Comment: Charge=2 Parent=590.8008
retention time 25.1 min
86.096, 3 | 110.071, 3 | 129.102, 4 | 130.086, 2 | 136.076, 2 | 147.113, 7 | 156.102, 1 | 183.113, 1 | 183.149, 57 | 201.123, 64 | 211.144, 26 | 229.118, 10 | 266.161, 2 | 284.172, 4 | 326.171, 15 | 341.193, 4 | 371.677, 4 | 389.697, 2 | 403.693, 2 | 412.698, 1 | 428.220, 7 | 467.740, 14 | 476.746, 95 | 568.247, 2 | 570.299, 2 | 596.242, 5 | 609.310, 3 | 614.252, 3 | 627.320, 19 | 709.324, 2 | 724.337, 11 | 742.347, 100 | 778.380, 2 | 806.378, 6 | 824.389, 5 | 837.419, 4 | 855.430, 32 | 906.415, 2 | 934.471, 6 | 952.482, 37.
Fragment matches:
147.113  y1
284.172  y2
341.193  y3
570.299  y5
627.320  y6
742.347  y7
371.677  y7++
855.430  y8
428.220  y8++
952.482  y9
476.746  y9++
229.118  b2
326.171  b3
129.102  y1-H2O
130.086  y1-NH3
266.161  y2-H2O
609.310  y6-H2O
724.337  y7-H2O
837.419  y8-H2O
934.471  y9-H2O
467.740  y9-H2O++
201.123  a2
183.149  internal IP-CO
211.144  internal IP
86.096  L/I immonium
110.071  H immonium
ID: DIPLN[Deamidated]GTQGHK - confident
PTMs: deamidation on N5 | Monoisotopic mass: 1179.5884 Da | Matched intensity: 93% | Cleavages seen: 8 of 10 | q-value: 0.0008 | Stretches of unproven order: D1-I2, T7-Q8

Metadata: The material is from Prevotella intermedia ATCC 25611 = DSM 20706. Recorded for this sample: strain: ATCC 25611. The proteins underwent trypsin digestion. Spectra from Orbitrap Fusion Lumos.